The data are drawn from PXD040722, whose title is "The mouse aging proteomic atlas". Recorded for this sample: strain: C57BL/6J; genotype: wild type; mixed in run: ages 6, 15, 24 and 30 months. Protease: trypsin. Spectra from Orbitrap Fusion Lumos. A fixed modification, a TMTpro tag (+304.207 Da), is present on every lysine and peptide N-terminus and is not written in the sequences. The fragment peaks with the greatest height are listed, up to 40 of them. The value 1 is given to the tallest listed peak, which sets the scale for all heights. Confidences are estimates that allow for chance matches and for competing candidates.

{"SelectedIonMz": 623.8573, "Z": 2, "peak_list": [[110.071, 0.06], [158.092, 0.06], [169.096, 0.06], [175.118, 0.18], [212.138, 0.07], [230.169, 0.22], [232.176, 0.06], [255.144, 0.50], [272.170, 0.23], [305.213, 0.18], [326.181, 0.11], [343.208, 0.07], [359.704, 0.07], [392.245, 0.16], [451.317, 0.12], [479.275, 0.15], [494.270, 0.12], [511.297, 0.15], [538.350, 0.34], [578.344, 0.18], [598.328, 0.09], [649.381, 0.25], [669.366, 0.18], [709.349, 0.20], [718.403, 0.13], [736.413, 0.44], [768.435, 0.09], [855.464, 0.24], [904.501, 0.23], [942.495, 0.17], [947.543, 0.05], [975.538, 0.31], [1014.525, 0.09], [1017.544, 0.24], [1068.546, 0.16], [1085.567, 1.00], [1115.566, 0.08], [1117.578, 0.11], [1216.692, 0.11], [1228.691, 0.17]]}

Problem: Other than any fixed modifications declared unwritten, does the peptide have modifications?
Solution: No modifications to list.

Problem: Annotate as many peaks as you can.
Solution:
mz,ion
175.12,y(1)
272.17,y(2)
343.21,y(3)
511.30,y(5)
598.33,y(6)
669.37,y(7)
768.44,y(8)
855.46,y(9)
392.25,b(1)
479.28,b(2)
578.34,b(3)
649.38,b(4)
736.41,b(5)
904.50,b(7)
975.54,b(8)
158.09,y(1)-NH3
255.14,y(2)-NH3
326.18,y(3)-NH3
494.27,y(5)-NH3
718.40,b(5)-H2O
947.54,a(8)
169.10,int. PA
305.21,cleaved tag

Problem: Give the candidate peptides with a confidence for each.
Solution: SSVASPAAPR [very strong]